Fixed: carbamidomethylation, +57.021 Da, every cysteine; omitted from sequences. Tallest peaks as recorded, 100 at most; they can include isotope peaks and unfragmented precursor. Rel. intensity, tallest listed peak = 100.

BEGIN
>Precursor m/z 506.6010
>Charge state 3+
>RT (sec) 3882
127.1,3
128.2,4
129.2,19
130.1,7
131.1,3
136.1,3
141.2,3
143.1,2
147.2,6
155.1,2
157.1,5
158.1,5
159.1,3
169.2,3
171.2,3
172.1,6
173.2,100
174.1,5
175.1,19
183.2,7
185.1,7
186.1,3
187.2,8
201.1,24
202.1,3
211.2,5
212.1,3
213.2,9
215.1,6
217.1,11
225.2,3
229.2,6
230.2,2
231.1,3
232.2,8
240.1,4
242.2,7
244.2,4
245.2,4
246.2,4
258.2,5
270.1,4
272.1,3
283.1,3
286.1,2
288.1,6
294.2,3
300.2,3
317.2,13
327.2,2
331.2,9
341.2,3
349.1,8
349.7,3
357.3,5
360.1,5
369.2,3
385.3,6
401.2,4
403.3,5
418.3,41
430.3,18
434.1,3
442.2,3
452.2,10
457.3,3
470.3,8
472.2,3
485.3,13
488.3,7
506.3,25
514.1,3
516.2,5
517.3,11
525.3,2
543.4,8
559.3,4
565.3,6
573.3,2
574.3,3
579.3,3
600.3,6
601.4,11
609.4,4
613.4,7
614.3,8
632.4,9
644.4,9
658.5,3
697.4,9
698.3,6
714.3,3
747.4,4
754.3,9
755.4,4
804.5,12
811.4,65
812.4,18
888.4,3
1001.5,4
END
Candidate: IKDIMIGDDVTAAR
P(correct): 0.99
Modifications: none; Chemical formula: C64H112N18O22S; Theoretical neutral mass: 1516.7919 Da; Matched intensity: 22%; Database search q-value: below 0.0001; Protein match: Actin-related protein 2 (AB1Y20_006427, A0AB34J371); Protein positions: 49-62; Protein's organism: Prymnesium parvum; Measured neutral mass: 1516.781 Da; Residues whose order the peaks leave open: I1-K2, M5-I6
Ion assignments: 418.3 = y4+, 175.1 = y1+, 317.2 = y3+, 804.5 = y8+, 517.3 = y5+, 601.4 = b5+ or b11++, 697.4 = b6-NH3+, 632.4 = y6+, 470.3 = b4+, 614.3 = y6-H2O+, 242.2 = b2+, 229.2 = y2-NH3+, 357.3 = b3+, 246.2 = y2+, 747.4 = y7+, 1001.5 = b9+, 300.2 = y3-NH3+, 225.2 = b2-NH3+

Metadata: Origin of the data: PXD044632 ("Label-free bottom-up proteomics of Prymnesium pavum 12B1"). Source organism: Prymnesium parvum. The sample: strain: 12B1; material: lyophilized cell pellet; extract: tryptic peptides (urea/SDS lysate). The sample was digested using trypsin. How were the spectra acquired? On Orbitrap Fusion, using HCD. The fragment scans are low resolution (about ±0.5 m/z).